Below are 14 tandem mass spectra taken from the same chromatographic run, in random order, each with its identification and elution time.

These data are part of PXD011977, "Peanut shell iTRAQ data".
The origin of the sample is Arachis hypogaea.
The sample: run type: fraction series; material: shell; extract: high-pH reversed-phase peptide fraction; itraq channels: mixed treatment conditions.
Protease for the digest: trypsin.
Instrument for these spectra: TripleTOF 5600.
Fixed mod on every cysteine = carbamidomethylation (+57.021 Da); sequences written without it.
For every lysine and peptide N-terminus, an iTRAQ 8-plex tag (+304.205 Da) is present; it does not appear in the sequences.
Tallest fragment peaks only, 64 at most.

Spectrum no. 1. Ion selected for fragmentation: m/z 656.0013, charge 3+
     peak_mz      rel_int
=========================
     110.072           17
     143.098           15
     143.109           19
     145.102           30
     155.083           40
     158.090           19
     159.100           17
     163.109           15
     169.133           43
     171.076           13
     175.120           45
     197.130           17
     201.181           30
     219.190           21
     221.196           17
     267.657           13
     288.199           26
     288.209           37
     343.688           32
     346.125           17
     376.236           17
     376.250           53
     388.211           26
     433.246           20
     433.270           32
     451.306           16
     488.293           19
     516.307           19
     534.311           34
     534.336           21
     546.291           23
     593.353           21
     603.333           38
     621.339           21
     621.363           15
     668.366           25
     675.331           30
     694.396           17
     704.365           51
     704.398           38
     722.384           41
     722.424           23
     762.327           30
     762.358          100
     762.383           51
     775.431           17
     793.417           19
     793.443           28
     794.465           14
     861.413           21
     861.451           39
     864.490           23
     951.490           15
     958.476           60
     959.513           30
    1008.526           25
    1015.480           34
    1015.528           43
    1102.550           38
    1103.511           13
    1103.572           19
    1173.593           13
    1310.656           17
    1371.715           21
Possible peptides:
1) AGTSTAASGPVSEEEIR 0.99
Peak labels: 762.358: y_6+ | 958.476: y_8+ | 376.250: b_1+ | 175.120: y_1+ | 704.398: b_5-H2O+ | 1102.550: y_10+ | 603.333: b_4-H2O+ | 534.311: b_3+ | 433.270: b_2+ | 675.331: y_5+ | 793.443: b_6+ | 288.199: y_2+ | 1008.526: b_9+ | 546.291: y_4+ | 864.490: b_7+ | 593.353: a_4+ | 621.339: b_4+ | 158.090: y_1-NH3+ | 516.307: b_3-H2O+ | 775.431: b_6-H2O+ | 346.125: internal SEE | 951.490: b_8+ | 1173.593: y_11+
tR = 10.0 min

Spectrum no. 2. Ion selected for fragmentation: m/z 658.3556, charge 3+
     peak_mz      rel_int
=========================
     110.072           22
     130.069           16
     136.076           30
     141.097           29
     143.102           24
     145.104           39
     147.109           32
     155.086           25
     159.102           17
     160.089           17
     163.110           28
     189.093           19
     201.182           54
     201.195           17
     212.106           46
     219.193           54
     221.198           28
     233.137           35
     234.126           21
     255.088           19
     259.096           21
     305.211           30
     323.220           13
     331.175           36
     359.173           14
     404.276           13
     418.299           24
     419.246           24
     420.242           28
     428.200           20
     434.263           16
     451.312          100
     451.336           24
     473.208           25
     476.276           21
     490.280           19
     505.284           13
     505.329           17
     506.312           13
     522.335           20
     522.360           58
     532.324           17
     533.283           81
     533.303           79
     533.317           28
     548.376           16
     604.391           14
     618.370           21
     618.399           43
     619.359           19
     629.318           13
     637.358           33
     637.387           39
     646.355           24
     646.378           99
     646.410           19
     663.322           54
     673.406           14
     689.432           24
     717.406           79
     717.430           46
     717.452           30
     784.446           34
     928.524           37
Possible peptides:
1) NGGIAPGGFNFDAK 0.99
Peak labels: 451.312: y_1+ | 646.378: b_4+ | 533.303: b_3+ | 522.360: y_2+ | 212.106: internal PGG | 717.430: b_5+ | 637.387: y_3+ | 928.524: b_8+ | 784.446: y_4+ | 689.432: a_5+ | 476.276: b_2+ | 505.329: y_2-NH3+ | 359.173: internal PGGF
tR = 26.9 min

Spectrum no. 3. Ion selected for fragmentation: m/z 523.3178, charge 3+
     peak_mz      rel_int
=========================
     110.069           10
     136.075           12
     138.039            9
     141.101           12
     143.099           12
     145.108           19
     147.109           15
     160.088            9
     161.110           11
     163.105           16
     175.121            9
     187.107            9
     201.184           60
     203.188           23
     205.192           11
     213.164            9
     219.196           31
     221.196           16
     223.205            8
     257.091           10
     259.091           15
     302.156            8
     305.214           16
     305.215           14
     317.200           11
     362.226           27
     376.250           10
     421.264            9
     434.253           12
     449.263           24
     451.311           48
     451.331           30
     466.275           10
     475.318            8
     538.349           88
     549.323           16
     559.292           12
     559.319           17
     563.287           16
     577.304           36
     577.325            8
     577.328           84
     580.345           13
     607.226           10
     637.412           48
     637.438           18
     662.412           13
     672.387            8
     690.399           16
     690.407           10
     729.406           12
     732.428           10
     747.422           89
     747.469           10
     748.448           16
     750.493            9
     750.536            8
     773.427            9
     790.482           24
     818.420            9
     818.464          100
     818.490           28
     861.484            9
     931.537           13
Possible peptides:
1) GSQLGAIVSK 0.99
Peak labels: 818.464: b_6+ | 747.422: b_5+ | 538.349: y_2+ | 451.311: y_1+ | 637.412: y_3+ | 362.226: b_1+ | 449.263: b_2+ | 559.319: b_3-H2O+ | 549.323: a_3+ | 931.537: b_7+ | 662.412: a_4+ | 729.406: b_5-H2O+ | 690.407: b_4+ | 750.493: y_4+ | 421.264: a_2+ | 577.325: b_3+ | 672.387: b_4-H2O+
tR = 18.3 min

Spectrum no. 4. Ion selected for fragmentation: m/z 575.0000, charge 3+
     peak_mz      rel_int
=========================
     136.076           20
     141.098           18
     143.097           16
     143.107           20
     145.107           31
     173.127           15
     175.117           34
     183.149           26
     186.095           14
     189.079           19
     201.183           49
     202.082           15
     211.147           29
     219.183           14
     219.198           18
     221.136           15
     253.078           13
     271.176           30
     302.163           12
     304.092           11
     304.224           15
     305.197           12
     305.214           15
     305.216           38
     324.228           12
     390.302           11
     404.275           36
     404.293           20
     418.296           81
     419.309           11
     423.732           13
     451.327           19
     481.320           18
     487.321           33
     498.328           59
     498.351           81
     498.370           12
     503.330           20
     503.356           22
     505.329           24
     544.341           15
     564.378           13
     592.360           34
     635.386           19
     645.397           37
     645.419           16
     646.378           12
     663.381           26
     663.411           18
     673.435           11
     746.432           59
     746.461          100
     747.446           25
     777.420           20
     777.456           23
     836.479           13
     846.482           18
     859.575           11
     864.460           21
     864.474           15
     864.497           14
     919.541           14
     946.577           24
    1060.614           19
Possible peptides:
1) ISSANSLTFPILR 0.99
Peak labels: 746.461: y_6+ | 418.296: b_1+ | 645.397: b_4-H2O+ | 175.117: y_1+ | 592.360: b_3+ | 487.321: b_2-H2O+ | 271.176: y_2-NH3+ | 946.577: y_8+ | 505.329: b_2+ | 777.456: b_5+ | 1060.614: y_9+ | 663.411: b_4+ | 481.320: y_4-NH3+ | 645.419: y_5+ | 864.474: b_6+ | 305.214: intact tag | 836.479: a_6+ | 324.228: internal PIL | 390.302: a_1+
tR = 44.4 min

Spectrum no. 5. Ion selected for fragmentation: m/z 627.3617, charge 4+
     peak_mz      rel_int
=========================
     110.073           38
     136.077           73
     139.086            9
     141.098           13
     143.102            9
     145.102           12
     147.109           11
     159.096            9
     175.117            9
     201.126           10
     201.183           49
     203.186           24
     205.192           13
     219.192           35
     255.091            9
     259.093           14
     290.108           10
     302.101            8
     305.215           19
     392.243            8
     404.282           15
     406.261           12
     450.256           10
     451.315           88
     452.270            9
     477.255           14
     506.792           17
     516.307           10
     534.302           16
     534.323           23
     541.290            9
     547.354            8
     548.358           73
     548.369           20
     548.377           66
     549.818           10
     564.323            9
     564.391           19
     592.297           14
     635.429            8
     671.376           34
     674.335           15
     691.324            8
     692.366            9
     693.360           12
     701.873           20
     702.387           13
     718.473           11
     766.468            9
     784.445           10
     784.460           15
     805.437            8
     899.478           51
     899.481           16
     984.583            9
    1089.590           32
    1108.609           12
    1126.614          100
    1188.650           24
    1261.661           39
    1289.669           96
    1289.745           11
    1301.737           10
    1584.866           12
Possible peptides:
1) TQHLDLNYLLSSVGLPK 0.99
Peak labels: 1126.614: b_7+ | 1289.669: b_8+ | 451.315: y_1+ | 136.077: imm(Y) | 110.073: imm(H) | 671.376: b_3+ | 534.323: b_2+ | 701.873: b_9++ | 548.369: y_2+ | 506.792: b_6++ | 899.481: b_5+ | 784.460: b_4+ | 1584.866: b_11-H2O+ | 693.360: b_9-NH3++ | 406.261: b_1+ | 1108.609: b_7-H2O+ | 718.473: y_4+ | 450.256: b_5++ | 516.307: b_2-H2O+
tR = 52.1 min

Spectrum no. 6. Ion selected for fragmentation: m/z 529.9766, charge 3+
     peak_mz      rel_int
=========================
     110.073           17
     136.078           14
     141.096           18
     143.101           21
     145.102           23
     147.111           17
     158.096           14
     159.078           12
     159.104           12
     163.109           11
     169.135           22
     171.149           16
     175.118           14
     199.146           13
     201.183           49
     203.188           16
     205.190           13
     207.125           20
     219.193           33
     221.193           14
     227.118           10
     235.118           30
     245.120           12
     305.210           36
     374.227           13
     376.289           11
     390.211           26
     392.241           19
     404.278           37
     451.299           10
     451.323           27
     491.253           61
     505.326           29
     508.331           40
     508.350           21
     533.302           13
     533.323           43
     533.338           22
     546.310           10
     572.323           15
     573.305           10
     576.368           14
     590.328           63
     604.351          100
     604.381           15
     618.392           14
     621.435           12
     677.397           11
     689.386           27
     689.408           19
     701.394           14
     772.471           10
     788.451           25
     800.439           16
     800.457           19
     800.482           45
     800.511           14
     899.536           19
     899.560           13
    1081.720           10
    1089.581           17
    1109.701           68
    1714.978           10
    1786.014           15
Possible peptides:
1) VEAPVVVVTGASR 0.99
Peak labels: 604.351: b_3+ | 590.328: y_6+ | 491.253: y_5+ | 800.482: b_5+ | 533.323: b_2+ | 404.278: b_1+ | 305.210: intact tag | 505.326: a_2+ | 689.386: y_7+ | 390.211: y_4+ | 788.451: y_8+ | 572.323: y_6-H2O+ | 158.096: y_1-NH3+ | 175.118: y_1+ | 576.368: a_3+ | 899.560: b_6+ | 245.120: y_2-NH3+ | 376.289: a_1+ | 573.305: y_6-NH3+
tR = 23.7 min

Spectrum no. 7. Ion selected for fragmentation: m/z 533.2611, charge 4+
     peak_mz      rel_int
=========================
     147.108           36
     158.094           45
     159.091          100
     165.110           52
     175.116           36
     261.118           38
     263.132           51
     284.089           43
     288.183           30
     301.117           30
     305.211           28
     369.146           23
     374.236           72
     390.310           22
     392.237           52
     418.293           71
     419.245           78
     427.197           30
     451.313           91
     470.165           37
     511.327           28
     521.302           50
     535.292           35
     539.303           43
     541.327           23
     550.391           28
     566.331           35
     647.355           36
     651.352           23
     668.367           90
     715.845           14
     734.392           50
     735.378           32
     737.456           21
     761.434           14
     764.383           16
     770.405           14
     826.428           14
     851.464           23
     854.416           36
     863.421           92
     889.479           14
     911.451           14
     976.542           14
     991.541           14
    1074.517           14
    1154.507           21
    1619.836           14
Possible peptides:
1) SFEWGQDIESLDMLR 0.99
Peak labels: 159.091: imm(W) | 863.421: y_7+ | 668.367: b_3+ | 419.245: y_3+ | 392.237: b_1+ | 521.302: b_2-H2O+ | 734.392: y_6+ | 158.094: y_1-NH3+ | 539.303: b_2+ | 647.355: y_5+ | 854.416: b_4+ | 175.116: y_1+ | 511.327: a_2+ | 305.211: intact tag | 911.451: b_5+ | 1074.517: y_9-NH3+
tR = 54.1 min

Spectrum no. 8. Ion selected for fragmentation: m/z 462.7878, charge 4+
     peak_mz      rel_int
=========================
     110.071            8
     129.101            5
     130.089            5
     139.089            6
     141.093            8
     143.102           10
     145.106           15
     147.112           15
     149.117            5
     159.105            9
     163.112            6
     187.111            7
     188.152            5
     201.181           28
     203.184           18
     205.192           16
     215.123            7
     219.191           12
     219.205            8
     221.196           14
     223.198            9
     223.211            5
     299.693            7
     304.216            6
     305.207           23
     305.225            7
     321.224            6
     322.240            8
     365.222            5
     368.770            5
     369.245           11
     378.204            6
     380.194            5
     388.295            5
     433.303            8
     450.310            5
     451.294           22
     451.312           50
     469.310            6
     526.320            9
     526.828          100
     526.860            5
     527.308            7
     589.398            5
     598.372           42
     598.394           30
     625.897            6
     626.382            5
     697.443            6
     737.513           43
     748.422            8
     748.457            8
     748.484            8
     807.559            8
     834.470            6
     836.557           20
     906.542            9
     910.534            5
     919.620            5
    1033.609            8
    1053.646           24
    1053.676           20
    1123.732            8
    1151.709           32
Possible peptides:
1) KVTDVVFK 0.99
Peak labels: 526.828: b_4++ | 451.312: y_1+ | 737.513: b_1+ | 1151.709: b_5+ | 598.394: y_2+ | 305.207: intact tag | 836.557: b_2+ | 433.303: y_1-H2O+ | 299.693: y_2++ | 697.443: y_3+ | 469.310: b_3++ | 625.897: b_6++ | 919.620: b_3-H2O+
tR = 18.5 min

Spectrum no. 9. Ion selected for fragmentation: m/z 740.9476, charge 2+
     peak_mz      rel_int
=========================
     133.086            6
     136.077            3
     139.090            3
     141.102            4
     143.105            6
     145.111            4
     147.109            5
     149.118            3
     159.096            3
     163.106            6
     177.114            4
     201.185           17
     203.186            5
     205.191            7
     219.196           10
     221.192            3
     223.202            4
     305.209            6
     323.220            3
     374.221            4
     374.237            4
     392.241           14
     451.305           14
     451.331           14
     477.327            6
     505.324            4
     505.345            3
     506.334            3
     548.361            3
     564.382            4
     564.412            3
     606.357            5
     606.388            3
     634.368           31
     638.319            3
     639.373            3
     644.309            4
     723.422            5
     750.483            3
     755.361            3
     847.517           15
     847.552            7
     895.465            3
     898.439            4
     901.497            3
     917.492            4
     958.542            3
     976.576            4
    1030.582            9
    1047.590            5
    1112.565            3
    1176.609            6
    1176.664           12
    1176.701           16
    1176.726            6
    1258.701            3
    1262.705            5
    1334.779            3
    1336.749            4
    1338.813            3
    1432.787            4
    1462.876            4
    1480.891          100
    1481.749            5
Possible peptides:
1) SIEPWLK 0.98
Peak labels: 1480.891: precursor+ | 634.368: b_3+ | 847.517: y_4+ | 392.241: b_1+ | 1030.582: b_6+ | 305.209: intact tag | 477.327: a_2+ | 976.576: y_5+ | 917.492: b_5+ | 505.324: b_2+ | 564.412: y_2+ | 750.483: y_3+ | 606.388: a_3+
tR = 28.1 min

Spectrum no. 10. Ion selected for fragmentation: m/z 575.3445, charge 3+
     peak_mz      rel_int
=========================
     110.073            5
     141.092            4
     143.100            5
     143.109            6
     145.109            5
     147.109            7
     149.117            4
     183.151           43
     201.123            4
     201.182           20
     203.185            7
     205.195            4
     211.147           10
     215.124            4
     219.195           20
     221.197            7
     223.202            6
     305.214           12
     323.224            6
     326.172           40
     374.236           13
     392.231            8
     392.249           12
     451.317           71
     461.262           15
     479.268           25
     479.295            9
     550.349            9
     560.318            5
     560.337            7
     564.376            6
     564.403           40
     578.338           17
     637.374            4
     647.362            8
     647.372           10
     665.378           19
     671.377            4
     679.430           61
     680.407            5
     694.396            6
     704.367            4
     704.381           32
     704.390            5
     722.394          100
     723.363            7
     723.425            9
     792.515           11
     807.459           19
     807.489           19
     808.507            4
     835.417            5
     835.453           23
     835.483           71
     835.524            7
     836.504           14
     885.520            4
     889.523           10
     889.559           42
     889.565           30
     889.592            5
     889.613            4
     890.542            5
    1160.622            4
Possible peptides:
1) SSVSGLPIDLK 0.99
Peak labels: 722.394: b_5+ | 451.317: y_1+ | 835.483: b_6+ | 679.430: y_3+ | 326.172: internal PID | 564.403: y_2+ | 889.565: y_5+ | 807.489: a_6+ | 665.378: b_4+ | 578.338: b_3+ | 461.262: b_2-H2O+ | 392.249: b_1+ | 305.214: intact tag | 792.515: y_4+ | 550.349: a_3+ | 647.362: b_4-H2O+ | 560.337: b_3-H2O+ | 704.390: b_5-H2O+
tR = 29.1 min

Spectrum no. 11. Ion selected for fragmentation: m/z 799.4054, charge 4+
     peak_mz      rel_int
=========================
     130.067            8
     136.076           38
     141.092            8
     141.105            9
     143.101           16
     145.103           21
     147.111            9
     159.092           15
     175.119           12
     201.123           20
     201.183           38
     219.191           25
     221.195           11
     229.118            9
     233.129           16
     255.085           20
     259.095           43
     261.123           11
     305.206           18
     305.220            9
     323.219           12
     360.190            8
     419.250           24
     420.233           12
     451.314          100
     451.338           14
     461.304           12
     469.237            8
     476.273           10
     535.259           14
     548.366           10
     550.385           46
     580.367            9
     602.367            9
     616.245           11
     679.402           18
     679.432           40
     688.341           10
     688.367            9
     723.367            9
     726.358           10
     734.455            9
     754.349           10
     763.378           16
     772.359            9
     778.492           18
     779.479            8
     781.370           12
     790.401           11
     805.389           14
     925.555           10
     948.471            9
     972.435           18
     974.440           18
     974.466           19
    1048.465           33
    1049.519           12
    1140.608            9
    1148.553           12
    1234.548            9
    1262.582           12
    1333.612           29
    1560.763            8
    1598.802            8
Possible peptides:
1) NGPDTSGDVDANLSLMYTNFVEVK 0.99
Peak labels: 451.314: y_1+ | 550.385: y_2+ | 679.432: y_3+ | 136.076: imm(Y) | 1048.465: b_8+ | 1333.612: b_11+ | 419.250: b_1+ | 778.492: y_4+ | 1262.582: b_10+ | 925.555: y_5+ | 476.273: b_2+ | 688.367: b_4+ | 772.359: b_5-NH3+ | 1560.763: b_13+
tR = 61.3 min

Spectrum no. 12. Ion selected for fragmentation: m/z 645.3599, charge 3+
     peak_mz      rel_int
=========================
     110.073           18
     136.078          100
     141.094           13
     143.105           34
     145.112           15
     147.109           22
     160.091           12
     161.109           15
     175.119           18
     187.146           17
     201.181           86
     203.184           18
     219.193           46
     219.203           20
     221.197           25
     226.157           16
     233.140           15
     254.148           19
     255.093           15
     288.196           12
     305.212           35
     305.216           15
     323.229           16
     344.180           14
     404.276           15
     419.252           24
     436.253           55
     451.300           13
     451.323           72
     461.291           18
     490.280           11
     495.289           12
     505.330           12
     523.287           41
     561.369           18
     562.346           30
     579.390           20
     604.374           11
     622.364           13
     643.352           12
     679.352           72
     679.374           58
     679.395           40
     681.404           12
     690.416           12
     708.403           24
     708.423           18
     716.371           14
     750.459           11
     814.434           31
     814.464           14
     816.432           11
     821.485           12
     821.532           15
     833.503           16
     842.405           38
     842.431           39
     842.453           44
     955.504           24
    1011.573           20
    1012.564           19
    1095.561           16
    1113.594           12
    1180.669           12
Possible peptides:
1) MSVGYIGTLEQK 0.99
Peak labels: 136.078: imm(Y) | 451.323: y_1+ | 679.374: b_4+ | 436.253: b_1+ | 523.287: b_2+ | 842.431: b_5+ | 305.212: intact tag | 562.346: y_2-NH3+ | 955.504: b_6+ | 1012.564: b_7+ | 708.423: y_3+ | 561.369: y_2-H2O+ | 1095.561: b_8-H2O+ | 344.180: internal TLE | 622.364: b_3+ | 690.416: y_3-H2O+ | 1113.594: b_8+ | 495.289: a_2+
tR = 31.0 min

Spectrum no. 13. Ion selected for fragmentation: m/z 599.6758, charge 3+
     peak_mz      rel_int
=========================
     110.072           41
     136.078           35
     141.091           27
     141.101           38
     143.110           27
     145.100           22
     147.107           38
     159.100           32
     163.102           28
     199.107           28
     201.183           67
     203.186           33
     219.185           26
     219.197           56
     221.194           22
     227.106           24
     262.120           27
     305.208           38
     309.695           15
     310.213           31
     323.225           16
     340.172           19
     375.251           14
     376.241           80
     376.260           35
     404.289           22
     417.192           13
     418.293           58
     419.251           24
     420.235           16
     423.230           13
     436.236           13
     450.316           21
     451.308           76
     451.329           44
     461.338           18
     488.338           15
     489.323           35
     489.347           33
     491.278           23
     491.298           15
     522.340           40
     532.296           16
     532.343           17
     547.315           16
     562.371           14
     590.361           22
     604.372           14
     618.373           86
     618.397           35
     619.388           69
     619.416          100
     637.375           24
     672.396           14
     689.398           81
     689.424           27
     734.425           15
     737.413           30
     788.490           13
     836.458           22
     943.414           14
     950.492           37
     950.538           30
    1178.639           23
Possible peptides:
1) ALEAFNLDPAK 0.98
Peak labels: 619.416: y_3+ | 618.373: b_3+ | 451.329: y_1+ | 376.260: b_1+ | 489.347: b_2+ | 310.213: y_3++ | 950.538: b_6+ | 689.424: b_4+ | 1178.639: b_8+ | 461.338: a_2+
tR = 37.2 min

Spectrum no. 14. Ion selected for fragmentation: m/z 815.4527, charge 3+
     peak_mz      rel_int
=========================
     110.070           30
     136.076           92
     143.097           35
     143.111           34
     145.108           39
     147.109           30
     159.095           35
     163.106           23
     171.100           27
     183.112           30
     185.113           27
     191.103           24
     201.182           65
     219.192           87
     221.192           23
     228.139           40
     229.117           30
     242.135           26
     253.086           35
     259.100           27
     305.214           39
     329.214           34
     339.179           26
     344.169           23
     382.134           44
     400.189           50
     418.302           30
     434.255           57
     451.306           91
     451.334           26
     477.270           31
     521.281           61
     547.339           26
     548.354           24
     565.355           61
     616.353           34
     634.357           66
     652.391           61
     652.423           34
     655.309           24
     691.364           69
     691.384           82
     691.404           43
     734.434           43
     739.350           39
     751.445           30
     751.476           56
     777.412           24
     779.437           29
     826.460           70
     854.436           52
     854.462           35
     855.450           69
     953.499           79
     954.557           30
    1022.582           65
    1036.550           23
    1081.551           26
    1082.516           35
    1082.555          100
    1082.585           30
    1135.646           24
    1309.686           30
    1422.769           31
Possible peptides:
1) ESLGYVEINLGDVVSNK 0.99
Peak labels: 1082.555: b_7+ | 136.076: imm(Y) | 691.384: b_4+ | 826.460: a_5+ | 634.357: b_3+ | 1022.582: y_7+ | 565.355: y_2+ | 652.391: y_3+ | 521.281: b_2+ | 434.255: b_1+ | 751.476: y_4+ | 734.434: y_4-NH3+ | 854.462: b_5+ | 616.353: b_3-H2O+ | 1422.769: b_10+ | 1309.686: b_9+ | 1135.646: y_8+
tR = 44.6 min